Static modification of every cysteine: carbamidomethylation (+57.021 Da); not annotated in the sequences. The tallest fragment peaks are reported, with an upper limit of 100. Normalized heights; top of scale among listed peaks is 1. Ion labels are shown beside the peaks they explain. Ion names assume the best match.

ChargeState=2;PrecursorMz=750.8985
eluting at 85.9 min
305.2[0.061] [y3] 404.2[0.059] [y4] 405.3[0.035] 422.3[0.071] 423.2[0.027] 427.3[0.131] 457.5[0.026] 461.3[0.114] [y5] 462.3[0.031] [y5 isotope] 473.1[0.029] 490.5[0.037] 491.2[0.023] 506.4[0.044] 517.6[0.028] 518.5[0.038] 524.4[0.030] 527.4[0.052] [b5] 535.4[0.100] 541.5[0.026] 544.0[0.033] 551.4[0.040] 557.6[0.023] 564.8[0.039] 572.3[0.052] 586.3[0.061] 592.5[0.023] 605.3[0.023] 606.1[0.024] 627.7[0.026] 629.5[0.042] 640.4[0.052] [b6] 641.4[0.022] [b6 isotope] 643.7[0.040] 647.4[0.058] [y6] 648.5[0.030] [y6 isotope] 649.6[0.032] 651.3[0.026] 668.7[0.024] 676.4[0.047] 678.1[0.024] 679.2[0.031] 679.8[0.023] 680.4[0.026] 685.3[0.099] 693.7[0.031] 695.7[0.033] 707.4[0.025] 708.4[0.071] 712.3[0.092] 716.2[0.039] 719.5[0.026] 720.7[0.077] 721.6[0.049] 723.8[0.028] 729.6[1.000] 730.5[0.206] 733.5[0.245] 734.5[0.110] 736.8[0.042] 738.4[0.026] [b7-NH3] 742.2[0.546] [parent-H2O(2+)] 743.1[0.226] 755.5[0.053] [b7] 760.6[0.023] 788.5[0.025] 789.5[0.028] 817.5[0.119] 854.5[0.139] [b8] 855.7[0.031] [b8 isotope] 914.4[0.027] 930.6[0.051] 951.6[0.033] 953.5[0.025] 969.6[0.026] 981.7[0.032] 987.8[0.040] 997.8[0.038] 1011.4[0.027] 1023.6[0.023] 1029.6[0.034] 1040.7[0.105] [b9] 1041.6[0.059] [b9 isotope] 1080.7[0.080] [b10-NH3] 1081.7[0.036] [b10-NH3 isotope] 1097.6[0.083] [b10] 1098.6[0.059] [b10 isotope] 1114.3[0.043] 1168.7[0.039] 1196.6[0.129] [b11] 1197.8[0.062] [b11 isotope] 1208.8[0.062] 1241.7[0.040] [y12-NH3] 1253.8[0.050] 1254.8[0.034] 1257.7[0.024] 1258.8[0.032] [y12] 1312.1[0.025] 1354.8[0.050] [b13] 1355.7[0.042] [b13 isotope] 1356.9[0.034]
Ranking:
1. (carb)-AQGARIDVWGVGTK, strong
Elemental formula: C65H105N21O20; Theoretical neutral mass: 1499.7845 Da; Explained intensity: 31%; Source protein: Nicotinate phosphoribosyltransferase (pncB, O32090); Location: 306-319; Observed mass: 1499.782 Da

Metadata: Taxonomy: Bacillus subtilis subsp. subtilis str. 168. Sample details: strain: 168 trp+; material: cells; extract: Lys-C digest; method: LTQ Orbitrap Elite, CID. The experiment used CID for fragmentation. Fragment masses are of low resolution, good to about 0.5 m/z.